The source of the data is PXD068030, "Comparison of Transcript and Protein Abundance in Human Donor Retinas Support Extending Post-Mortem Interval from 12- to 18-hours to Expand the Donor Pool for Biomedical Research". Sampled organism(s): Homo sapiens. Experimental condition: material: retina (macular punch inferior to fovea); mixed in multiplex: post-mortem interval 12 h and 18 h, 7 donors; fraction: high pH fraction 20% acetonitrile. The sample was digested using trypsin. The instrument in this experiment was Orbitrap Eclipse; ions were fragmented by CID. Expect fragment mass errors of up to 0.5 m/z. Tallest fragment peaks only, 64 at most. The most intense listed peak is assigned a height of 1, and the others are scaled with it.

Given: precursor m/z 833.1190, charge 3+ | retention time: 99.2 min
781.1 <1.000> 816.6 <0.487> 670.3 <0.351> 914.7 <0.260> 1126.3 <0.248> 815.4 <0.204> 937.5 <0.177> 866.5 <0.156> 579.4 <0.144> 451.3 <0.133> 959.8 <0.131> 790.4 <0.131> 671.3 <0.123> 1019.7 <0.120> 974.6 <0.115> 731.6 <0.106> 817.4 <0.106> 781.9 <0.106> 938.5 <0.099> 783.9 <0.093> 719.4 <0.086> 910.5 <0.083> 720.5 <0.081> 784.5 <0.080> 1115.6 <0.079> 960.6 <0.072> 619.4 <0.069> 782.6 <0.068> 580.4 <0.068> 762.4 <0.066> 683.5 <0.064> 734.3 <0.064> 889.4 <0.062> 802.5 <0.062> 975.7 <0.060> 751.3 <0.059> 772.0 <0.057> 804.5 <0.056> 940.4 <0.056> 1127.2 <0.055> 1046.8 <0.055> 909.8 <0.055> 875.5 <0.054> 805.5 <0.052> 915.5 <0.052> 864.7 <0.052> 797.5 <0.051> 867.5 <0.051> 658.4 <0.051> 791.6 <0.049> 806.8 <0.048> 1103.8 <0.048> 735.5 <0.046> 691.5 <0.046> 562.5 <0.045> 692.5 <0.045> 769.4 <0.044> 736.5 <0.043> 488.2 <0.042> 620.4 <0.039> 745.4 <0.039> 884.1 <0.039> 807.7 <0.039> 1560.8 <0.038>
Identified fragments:
y6 670.3
y7 769.4
y8 866.5
y9 937.5
b4 691.5
b5 804.5
b6 875.5
b7 974.6
b8 1103.8
b11++ 731.6
b12 1560.8
b12++ 781.1
b13++ 816.6
b15++ 914.7
b17++ 1019.7
b19++ 1126.3
b10-H2O++ 658.4
b12-H2O++ 772.0
y6 isotope 671.3
y8 isotope 867.5
y9 isotope 938.5
b7 isotope 975.7
Peptide candidates:
* [+304.2071]-LSDALAVEDDQVAPVPLNVVE, 90%
PTMs: a TMTpro tag on the N-terminus | Formula: C104[13C]7H182N24[15N]2O38 | Calculated monoisotopic mass: 2496.3284 Da | Matched intensity: 55% | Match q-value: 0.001 | Protein: Kinectin (KTN1, Q86UP2) | Location: 86-106 | Observed mass: 2496.335 Da | Specificity: one end was not made by the enzyme